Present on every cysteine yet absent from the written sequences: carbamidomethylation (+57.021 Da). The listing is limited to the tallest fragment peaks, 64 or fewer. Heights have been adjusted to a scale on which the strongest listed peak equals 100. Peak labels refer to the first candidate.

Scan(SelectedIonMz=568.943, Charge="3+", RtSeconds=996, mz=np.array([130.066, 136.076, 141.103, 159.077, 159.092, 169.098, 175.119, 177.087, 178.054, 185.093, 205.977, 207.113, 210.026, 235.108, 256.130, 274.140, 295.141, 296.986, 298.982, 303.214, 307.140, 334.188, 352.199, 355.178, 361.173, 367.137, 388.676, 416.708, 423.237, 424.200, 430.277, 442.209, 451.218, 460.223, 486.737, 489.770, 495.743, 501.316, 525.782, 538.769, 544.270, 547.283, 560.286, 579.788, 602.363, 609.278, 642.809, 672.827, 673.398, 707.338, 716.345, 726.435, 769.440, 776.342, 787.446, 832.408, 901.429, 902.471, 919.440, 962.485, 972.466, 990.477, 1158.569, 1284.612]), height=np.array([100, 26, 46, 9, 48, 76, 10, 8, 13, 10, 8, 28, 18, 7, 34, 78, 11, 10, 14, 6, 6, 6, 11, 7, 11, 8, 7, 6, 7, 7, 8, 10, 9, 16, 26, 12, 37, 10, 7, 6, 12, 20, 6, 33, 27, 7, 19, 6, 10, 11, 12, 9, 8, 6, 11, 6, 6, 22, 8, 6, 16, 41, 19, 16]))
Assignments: 141.103 = AP-CO internal | 159.077 = y2-H2O | 159.092 = imm W | 169.098 = AP internal | 177.087 = y2 | 185.093 = SP internal | 256.130 = y3-H2O | 274.140 = y3 | 334.188 = b3-H2O | 352.199 = b3 | 355.178 = PAW internal | 361.173 = y4 | 416.708 = b8²⁺ | 423.237 = b4 | 442.209 = PAWS internal | 451.218 = b9-H2O²⁺ | 460.223 = b9²⁺ | 486.737 = b10-H2O²⁺ | 495.743 = b10²⁺ | 544.270 = b11²⁺ | 579.788 = b12²⁺ | 672.827 = b13²⁺ | 707.338 = b14-H2O²⁺ | 716.345 = b14²⁺ | 832.408 = b8 | 901.429 = b9-H2O | 919.440 = b9 | 962.485 = a10 | 972.466 = b10-H2O | 990.477 = b10 | 1158.569 = b12
Sequence: ITHAGTHNSAPAWSPAS
Estimated confidence: 0.99
Lower-ranked matches: none
Chemical formula: C74H109N23O24
Theoretical neutral mass: 1703.8016 Da
Intensity explained: 57%
Cleavages seen: 10 of 16
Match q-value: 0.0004
Protein: TolB protein, periplasmic protein involved in the tonb-independent uptake of group A colicins (NITINOP_1947, A0A0S4KRE9)
Residues: 429-445
Taxon: Candidatus Nitrospira
Order not shown by the fragments: I1-H3, G5-N8, A16-S17

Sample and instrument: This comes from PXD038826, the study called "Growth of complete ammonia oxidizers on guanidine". Source species: Candidatus Nitrospira inopinata. The peptides come from proteins digested with trypsin. Spectra were recorded on Q Exactive HF using HCD fragmentation.